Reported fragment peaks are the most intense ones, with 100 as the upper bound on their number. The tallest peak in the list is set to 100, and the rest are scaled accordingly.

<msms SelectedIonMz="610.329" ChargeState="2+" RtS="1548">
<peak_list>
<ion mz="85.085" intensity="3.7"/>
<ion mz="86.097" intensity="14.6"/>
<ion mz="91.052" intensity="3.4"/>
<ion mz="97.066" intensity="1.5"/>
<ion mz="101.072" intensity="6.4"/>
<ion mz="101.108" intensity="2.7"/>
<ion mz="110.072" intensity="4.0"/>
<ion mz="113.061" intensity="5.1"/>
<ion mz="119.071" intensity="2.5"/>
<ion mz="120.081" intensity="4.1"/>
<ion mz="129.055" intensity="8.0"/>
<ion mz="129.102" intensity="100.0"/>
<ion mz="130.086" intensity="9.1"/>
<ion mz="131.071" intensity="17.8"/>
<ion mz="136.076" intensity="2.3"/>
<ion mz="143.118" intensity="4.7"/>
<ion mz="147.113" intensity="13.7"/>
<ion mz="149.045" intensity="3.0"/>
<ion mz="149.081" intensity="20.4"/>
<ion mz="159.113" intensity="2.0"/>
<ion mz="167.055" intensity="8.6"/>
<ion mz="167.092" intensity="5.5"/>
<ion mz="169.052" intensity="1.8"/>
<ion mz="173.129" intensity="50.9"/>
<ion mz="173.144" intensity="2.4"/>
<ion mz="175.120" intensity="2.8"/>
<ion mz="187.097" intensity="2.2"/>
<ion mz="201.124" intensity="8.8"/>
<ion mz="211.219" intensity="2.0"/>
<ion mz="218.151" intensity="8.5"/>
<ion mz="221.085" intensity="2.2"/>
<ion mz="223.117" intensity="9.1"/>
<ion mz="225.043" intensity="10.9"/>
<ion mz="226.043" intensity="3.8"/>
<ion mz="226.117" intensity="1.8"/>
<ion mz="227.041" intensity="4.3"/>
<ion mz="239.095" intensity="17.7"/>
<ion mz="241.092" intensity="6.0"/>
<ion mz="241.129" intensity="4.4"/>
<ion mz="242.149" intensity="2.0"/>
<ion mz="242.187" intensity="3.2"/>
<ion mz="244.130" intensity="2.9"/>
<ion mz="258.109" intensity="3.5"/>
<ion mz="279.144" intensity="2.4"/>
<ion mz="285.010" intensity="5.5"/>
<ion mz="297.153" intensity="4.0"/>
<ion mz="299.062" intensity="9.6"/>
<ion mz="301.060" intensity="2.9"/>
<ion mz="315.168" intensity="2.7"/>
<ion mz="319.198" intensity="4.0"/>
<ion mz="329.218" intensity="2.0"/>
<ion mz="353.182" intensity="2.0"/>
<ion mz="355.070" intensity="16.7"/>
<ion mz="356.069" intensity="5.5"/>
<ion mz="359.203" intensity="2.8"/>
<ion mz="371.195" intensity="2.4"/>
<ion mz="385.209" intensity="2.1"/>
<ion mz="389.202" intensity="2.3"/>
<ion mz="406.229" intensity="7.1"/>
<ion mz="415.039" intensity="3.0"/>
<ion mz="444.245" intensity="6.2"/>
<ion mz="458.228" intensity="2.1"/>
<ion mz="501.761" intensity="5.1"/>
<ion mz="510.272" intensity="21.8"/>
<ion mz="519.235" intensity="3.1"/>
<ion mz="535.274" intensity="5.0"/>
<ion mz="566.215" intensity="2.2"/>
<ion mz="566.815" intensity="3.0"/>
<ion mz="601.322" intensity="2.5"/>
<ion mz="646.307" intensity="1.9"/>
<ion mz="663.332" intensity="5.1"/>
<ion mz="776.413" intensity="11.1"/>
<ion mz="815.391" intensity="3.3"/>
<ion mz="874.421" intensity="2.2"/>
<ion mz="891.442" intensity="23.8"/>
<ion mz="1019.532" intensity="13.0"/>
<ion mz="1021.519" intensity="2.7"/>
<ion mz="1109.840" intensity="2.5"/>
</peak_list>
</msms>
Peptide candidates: {"SLKDLQESTAK": 0.99}
Modified residues: none | Calculated monoisotopic mass: 1218.6456 Da | Share of listed intensity explained: 57% | Bond coverage: 10 of 10 | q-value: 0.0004
Peak assignments: 129.102 [y1-H2O], 173.129 [a2], 891.442 [y8], 510.272 [y9++], 86.097 [immonium L/I], 147.113 [y1], 1019.532 [y9], 776.413 [y7], 130.086 [y1-NH3], 201.124 [b2], 218.151 [y2], 406.229 [y4], 101.072 [immonium Q], 444.245 [b4], 663.332 [y6], 501.761 [b9++], 535.274 [y5], 319.198 [y3], 566.815 [y10++], 101.108 [immonium K], 601.322 [precursor-H2O++], 371.195 [int(LQE)], 389.202 [y4-NH3], 874.421 [y8-NH3], 458.228 [int(LQES)], 353.182 [int(LQE-H2O)], 329.218 [b3], 646.307 [y6-NH3]

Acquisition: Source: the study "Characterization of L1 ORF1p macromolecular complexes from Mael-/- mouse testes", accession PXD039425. Organism of origin: Mus musculus. Anti-ORF1p antibody on Dynabeads M-270 Epoxy, testis extracts; beads dissolved in SDS/DTT, in-solution trypsin digestion, desalting; nanoLC (UltiMate 3000, PicoFrit C18, 3-36% acetonitrile) on Q Exactive; Proteome Discoverer SEQUEST, PSM counts. The sample: strain: C57BL/6; material: testis extract; genotype: Mael knockout; time: 3 months of age; treatment: anti-ORF1p immunoprecipitation; extract: 300 mM KCl wash; rnase treatment: none. Peptides were generated by digestion with trypsin. Instrument: Q Exactive; fragmentation: HCD.